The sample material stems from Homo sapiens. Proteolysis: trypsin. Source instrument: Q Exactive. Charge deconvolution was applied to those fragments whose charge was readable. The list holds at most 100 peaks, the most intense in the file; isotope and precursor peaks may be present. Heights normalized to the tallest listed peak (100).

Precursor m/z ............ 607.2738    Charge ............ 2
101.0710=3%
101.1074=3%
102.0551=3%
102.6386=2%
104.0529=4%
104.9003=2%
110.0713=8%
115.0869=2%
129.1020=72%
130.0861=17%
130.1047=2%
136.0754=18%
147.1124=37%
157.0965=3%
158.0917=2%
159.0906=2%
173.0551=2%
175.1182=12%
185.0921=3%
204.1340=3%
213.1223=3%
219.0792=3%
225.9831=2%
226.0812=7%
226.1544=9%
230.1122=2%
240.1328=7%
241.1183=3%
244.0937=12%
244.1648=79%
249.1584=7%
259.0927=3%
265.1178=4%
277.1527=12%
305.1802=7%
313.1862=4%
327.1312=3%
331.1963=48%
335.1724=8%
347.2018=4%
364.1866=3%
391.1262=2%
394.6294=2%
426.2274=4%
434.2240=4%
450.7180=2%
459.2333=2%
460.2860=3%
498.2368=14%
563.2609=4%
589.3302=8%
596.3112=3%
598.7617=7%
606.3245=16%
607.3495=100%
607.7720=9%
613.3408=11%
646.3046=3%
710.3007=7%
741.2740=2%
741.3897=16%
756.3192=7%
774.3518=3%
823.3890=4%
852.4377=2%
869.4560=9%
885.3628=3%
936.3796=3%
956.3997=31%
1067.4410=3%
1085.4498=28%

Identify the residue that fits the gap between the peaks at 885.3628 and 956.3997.
Observed difference: 71.0369. Matching residue: alanine (A). Residue mass: 71.0371.

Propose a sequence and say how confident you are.
#1 KEAEEEYGMK	99%

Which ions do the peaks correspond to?
  147.1124 y1
  335.1724 y3
  498.2368 y4
  756.3192 y6
  885.3628 y7
  956.3997 y8
  1085.4498 y9
  936.3796 b8
  1067.4410 b9
  129.1020 y1-H2O
  130.0861 y1-NH3
  240.1328 b2-H2O
  241.1183 b2-NH3
  101.1074 a1
  598.7617 parent-NH3²⁺
  102.0551 imm. E
  104.0529 imm. M
  136.0754 imm. Y
  130.1047 y1-H2O M+1

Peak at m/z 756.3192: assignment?
The signal at m/z 756.3192 is annotated y6: the last 6 residues (EEYGMK), charge 1+.

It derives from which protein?
Sterile alpha motif domain-containing protein 9-like (SAMD9L, Q8IVG5), residues 378 to 387.

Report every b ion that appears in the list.
b8 and b9.

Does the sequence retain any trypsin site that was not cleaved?
Cleavage did not occur after K1; the total is 1.